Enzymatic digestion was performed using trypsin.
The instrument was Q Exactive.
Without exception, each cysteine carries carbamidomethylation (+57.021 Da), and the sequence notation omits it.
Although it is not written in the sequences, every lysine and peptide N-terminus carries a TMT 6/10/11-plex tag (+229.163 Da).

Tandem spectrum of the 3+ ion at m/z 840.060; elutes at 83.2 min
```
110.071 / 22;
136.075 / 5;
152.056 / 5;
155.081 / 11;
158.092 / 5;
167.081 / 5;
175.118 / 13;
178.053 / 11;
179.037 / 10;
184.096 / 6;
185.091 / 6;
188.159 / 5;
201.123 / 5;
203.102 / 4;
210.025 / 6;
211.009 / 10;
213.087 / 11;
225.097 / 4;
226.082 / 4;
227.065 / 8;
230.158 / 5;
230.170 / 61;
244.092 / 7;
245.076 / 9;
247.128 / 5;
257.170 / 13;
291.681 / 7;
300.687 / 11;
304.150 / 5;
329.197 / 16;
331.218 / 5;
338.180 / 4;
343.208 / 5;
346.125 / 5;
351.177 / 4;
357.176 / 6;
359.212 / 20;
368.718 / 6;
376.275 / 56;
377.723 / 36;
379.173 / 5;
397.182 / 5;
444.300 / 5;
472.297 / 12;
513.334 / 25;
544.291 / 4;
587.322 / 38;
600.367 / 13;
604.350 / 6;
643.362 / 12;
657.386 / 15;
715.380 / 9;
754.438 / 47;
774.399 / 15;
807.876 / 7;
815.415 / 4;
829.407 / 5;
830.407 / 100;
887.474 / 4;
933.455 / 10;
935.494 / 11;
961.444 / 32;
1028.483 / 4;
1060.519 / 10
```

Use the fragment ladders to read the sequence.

The neutral mass is 2517.158 Da for the 3+ precursor at m/z 840.060.

In the y series, reading runs from the C-terminus and begins at water plus a proton (19.018):
y1 376.275: +357.257 = K(+229.16)
y2 513.334: +137.059 = H
y3 600.367: +87.033 = S
y4 657.386: +57.019 = G
y5 754.438: +97.052 = P
From the last y ion up to MH+: 1763.73 = residues not identified by this step

Take a proton (1.007) as the start and read the b series from the N-terminus:
b1 359.212: +358.205 = E with the terminal +229.16
b2 472.297: +113.085 = L/I
b3 587.322: +115.025 = D
b4 715.380: +128.058 = Q
b5 830.407: +115.027 = D
b6 961.444: +131.037 = M
b7 1060.519: +99.075 = V

Given the precursor mass, the b ion at 1060.519 and the y ion at 754.438 break bonds that are 704.22 apart: residues not identified by this step

From these steps alone: ELDQDMV[704.22 Da]PGSHK. Any L could be I.

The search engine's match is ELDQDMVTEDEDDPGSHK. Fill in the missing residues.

704.22 Da is TEDEDD, whose residues add up to 704.214.
Calculated mass 2517.158 Da; observed 2517.158 Da.

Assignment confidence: 0.99
Peak labels:
| m/z | ion |
|---|---|
| 830.407 | b5 |
| 230.170 | whole tag |
| 376.275 | y1 |
| 754.438 | y5 |
| 587.322 | b3 |
| 377.723 | y5^2 |
| 961.444 | b6 |
| 513.334 | y2 |
| 110.071 | immonium H |
| 359.212 | b1 |
| 329.197 | y4^2 |
| 657.386 | y4 |
| 257.170 | y2^2 |
| 600.367 | y3 |
| 472.297 | b2 |
| 213.087 | int DP |
| 300.687 | y3^2 |
| 155.081 | int PG |
| 1060.519 | b7 |
| 933.455 | a6 |
| 245.076 | int ED |
| 715.380 | b4 |
| 227.065 | int ED-H2O |
| 291.681 | y3-H2O^2 |
| 244.092 | int DQ |
| 368.718 | y5-H2O^2 |
| 185.091 | int DP-CO |
| 357.176 | int LDQ |
| 379.173 | int PGSH |
| 444.300 | a2 |
| 346.125 | int TED |
| 201.123 | int VT |
| 331.218 | a1 |
| 225.097 | int SH |